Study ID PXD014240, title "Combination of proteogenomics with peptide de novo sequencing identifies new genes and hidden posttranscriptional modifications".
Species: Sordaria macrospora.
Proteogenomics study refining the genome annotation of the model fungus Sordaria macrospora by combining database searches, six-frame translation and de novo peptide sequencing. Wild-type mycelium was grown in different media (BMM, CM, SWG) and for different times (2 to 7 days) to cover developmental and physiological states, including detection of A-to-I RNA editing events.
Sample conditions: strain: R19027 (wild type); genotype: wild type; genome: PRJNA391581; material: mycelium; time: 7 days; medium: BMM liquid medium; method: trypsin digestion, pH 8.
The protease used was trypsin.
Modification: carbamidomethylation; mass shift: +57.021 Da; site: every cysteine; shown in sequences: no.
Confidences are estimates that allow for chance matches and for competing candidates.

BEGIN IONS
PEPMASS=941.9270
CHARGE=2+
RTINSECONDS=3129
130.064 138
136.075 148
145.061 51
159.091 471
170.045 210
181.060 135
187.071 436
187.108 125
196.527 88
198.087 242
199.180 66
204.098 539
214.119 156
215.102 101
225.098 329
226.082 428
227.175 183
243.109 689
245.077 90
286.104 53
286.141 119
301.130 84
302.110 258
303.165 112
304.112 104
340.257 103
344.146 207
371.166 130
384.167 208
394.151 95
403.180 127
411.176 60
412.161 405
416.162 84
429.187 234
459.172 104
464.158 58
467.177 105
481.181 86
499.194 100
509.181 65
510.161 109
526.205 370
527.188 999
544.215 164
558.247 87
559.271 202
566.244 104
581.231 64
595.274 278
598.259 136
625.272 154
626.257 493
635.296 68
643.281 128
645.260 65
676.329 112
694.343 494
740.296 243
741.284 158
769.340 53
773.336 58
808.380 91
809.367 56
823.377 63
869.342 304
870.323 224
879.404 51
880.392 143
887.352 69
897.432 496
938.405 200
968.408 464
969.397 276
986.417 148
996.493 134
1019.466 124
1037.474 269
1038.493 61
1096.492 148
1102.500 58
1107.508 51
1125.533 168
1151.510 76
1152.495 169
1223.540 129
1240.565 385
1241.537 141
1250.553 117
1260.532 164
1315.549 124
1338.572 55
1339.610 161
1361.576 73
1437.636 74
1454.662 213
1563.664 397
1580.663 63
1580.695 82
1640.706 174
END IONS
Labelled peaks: {"y2 +NA": 204.098, "y3 +V": 303.165, "y7": 769.340, "y8 +K": 897.432, "y9 +V": 996.493, "y10 +E": 1125.533, "y11 +D": 1240.565, "y13 +DV": 1454.662, "b2 +QN": 243.109, "b3 +W": 429.187, "b4 +D": 544.215, "b5 +V": 643.281, "b7 +DE": 887.352, "b8 +V": 986.417, "b13": 1580.695, "y2-NH3": 187.071, "y3-NH3": 286.141, "y11-NH3": 1223.540, "y13-NH3": 1437.636, "b2-H2O": 225.098, "b2-NH3": 226.082, "b3-H2O": 411.176, "b3-NH3": 412.161, "b4-H2O": 526.205, "b4-NH3": 527.188, "b5-H2O": 625.272, "b5-NH3": 626.257, "b6-H2O": 740.296, "b6-NH3": 741.284, "b7-H2O": 869.342, "b7-NH3": 870.323, "b8-H2O": 968.408, "b8-NH3": 969.397, "b9-H2O": 1096.492, "b13-NH3": 1563.664, "DV-CO internal": 187.108, "VN internal": 214.119, "DV internal": 215.102, "DE internal": 245.077, "TSD-H2O internal": 286.104, "NW internal": 301.130, "WD internal": 302.110, "TSD internal": 304.112, "VDE internal": 344.146, "TSDV internal": 403.180, "DVDE internal": 459.172, "YTSD internal": 467.177, "immonium Y": 136.075, "immonium W": 159.091}
Top hit: QNWDVDEVKYTSDVNA, 0.99
Mods: none
Calculated mass: 1881.8381 Da
Explained intensity: 65%
Cleavages seen: 10 of 15
Organism: Sordaria macrospora
Termini: one end was not made by the enzyme
Residues the ladder does not order: Q1-N2, Y10-D13, N15-A16